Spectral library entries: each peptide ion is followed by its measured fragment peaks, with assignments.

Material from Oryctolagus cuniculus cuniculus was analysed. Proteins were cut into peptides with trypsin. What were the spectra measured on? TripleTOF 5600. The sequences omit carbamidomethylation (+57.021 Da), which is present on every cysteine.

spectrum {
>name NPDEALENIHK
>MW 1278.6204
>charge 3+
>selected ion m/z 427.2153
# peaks
'102.056': 20 Imm-E; '110.072': 100 Imm-H; '129.100': 18; '147.115': 24 y1; '175.120': 20; '195.079': 28 b2-NH3
'213.087': 33; '215.139': 18; '234.127': 22; '245.080': 32; '251.064': 22; '251.152': 24
'255.061': 22; '266.159': 59 y2-H2O; '284.173': 82 y2; '292.092': 22; '293.077': 59; '316.115': 36 int(DEA)
'325.200': 17; '326.098': 18; '342.129': 29 int(PDE); '347.188': 18; '352.111': 24; '377.217': 24 y6(2+)
'394.128': 30; '397.250': 28 y3; '413.168': 30 int(PDEA); '422.133': 24; '423.149': 22; '465.169': 20
'476.244': 26; '493.155': 70; '494.230': 21; '494.267': 21 y4-NH3; '498.250': 20; '511.297': 69 y4
'622.328': 47 y5-H2O; '640.349': 83 y5; '824.465': 24 y7; '1078.503': 22
}
ID confidence: very high, 99%